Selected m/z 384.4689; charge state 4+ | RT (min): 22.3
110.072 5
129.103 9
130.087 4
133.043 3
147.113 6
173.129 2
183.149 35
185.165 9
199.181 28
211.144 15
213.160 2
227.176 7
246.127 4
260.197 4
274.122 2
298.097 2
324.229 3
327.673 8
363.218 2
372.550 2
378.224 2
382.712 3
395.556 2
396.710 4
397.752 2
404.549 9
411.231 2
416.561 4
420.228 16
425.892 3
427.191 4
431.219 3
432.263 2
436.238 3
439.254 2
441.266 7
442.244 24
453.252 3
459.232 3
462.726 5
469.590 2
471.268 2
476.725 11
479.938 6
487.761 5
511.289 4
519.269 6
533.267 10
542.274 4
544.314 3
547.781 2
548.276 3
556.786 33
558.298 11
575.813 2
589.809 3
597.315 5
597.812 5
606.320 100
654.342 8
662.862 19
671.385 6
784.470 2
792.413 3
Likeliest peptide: PLIVGRSASPHC(cam)LK
Match probability: 99%
Mods: carbamidomethylation on C12
Molecular formula: C67H115N21O18S
Backbone bonds with an ion: 9 of 13
Order not fixed by the main ion series: G5-A8, P10-H11
Ion assignments:
110.07	imm(H)
129.10	y1-18
130.09	y1-17
133.04	imm(C(cam))
147.11	y1
183.15	a2
185.17	internal IV-28
199.18	internal LI-28
211.14	b2
213.16	internal IV
227.18	internal LI
246.13	internal C(cam)L-28
260.20	y2
274.12	internal C(cam)L
298.10	internal HC(cam)
324.23	b3
327.67	y5^2+
372.55	b11^3+
397.75	b8^2+
404.55	y11^3+
420.23	y3
425.89	b12^3+
432.26	b9-18^2+
441.27	b9^2+
442.24	y12^3+
479.94	y13^3+
519.27	y9-18^2+
547.78	y10-18^2+
548.28	y10-17^2+
556.79	y10^2+
597.32	y11-18^2+
597.81	y11-17^2+
606.32	y11^2+
654.34	y5
662.86	y12^2+

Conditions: Sample conditions: run type: standard. The method of fragmentation was HCD. These are synthetic peptides, not a digest.